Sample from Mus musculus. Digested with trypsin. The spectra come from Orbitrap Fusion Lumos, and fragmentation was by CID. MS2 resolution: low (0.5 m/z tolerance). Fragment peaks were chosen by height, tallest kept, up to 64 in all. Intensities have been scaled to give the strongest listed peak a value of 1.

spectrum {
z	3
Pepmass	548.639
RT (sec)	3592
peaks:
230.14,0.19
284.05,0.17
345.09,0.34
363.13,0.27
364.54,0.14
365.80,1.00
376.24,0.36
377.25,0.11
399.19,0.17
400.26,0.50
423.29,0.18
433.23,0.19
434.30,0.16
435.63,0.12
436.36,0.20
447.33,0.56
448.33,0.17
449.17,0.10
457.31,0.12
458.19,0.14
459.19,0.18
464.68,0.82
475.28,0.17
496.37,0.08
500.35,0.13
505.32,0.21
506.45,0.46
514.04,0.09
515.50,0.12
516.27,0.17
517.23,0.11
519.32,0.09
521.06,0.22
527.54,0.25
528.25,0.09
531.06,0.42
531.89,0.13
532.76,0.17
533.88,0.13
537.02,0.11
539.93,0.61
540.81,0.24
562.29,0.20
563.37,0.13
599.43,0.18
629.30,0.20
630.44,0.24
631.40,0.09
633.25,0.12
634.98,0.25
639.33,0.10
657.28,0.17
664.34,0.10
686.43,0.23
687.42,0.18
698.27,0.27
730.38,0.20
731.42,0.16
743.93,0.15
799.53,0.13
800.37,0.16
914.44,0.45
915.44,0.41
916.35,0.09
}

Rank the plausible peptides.
[+229.1629]-QVEAAADPADAK[+229.1629] - 0.99

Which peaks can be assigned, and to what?
365.80: y5²⁺ | 447.33: y2 | 400.26: b6²⁺ | 506.45: b8²⁺ | 914.44: b7 | 376.24: y1 | 634.98: b11²⁺ or y11-H2O²⁺ | 730.38: y5 | 562.29: y3 | 629.30: a4 | 599.43: b10²⁺ | 423.29: y6²⁺ | 459.19: y7²⁺ | 448.33: y2 isotope | 657.28: b4 | 457.31: b2 | 633.25: y4 | 377.25: y1 isotope | 639.33: b4-H2O